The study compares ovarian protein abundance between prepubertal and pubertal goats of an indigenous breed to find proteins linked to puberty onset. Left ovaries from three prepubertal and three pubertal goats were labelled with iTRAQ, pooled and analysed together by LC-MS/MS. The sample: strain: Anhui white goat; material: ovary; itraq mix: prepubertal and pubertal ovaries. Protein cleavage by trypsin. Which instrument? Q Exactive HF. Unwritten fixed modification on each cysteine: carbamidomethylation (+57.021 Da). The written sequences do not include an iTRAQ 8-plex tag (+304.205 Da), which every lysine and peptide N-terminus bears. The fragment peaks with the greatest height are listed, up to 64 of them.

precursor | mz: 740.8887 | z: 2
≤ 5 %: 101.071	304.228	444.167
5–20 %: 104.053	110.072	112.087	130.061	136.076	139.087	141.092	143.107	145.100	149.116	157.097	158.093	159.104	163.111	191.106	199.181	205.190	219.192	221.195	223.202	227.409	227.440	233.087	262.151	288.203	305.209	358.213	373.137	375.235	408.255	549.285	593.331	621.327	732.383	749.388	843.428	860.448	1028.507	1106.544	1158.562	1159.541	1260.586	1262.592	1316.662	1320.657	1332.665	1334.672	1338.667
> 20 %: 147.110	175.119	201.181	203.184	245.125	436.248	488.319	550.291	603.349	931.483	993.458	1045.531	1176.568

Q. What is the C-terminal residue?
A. Arginine, R.

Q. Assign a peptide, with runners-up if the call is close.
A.
1. MNAQEDLLSR [firm]

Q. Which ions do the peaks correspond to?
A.
488.319  y(4)
175.119  y(1)
993.458  b(6)
1045.531  y(9)
436.248  b(1)
550.291  b(2)
931.483  y(8)
245.125  y(2)-NH3
603.349  y(5)
621.327  b(3)
158.093  y(1)-NH3
1028.507  y(9)-NH3
860.448  y(7)
732.383  y(6)
375.235  y(3)
262.151  y(2)
408.255  a(1)
749.388  b(4)
373.137  int(QED)
112.087  Imm-R-NH3
358.213  y(3)-NH3
1106.544  b(7)
104.053  Imm-M
593.331  a(3)
843.428  y(7)-NH3
101.071  Imm-Q

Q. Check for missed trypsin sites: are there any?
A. There are none.

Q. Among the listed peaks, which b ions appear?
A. b1, b2, b3, b4, b6 and b7.

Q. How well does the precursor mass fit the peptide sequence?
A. A theoretical m/z of 740.8902 puts the error at -2.0 ppm.

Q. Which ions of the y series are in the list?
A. y1, y2, y3, y4, y5, y6, y7, y8 and y9.